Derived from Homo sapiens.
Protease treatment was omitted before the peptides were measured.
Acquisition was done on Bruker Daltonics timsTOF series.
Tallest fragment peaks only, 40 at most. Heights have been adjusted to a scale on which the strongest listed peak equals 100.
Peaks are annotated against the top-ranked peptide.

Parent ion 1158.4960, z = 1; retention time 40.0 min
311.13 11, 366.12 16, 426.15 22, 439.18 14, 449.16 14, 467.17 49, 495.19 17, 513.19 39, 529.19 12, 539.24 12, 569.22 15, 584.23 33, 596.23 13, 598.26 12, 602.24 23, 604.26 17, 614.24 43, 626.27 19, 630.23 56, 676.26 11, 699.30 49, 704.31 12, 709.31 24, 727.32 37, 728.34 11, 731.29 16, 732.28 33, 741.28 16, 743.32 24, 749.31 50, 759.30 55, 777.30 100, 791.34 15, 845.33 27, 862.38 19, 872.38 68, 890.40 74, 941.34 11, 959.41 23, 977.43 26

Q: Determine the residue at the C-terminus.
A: It is tyrosine (Y).

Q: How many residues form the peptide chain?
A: It has 9 residues.

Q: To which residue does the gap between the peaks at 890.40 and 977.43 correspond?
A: Between the peaks lies a gap of 87.03, matching serine (S), for which the residue mass is 87.03.

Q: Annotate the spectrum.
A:
467.17  b(4)
630.23  b(5) +Y
777.30  b(6) +F
890.40  b(7) +I
977.43  b(8) +S
449.16  b(4)-H2O
759.30  b(6)-H2O
872.38  b(7)-H2O
959.41  b(8)-H2O
439.18  a(4)
602.24  a(5)
749.31  a(6)
862.38  a(7)
311.13  internal-YF
366.12  internal-SDY
513.19  internal-SDYF
539.24  internal-DYFI

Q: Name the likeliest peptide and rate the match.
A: YTSDYFISY (prob. 99%)

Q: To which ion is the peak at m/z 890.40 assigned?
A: It is b(7) at m/z 890.40: the first 7 residues (YTSDYFI), charge 1+.

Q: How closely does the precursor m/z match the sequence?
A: Against the calculated m/z of 1158.4990, the error is -2.6 ppm.

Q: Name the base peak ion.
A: m/z 777.30 corresponds to b(6), i.e. the first 6 residues (YTSDYF), charge 1+.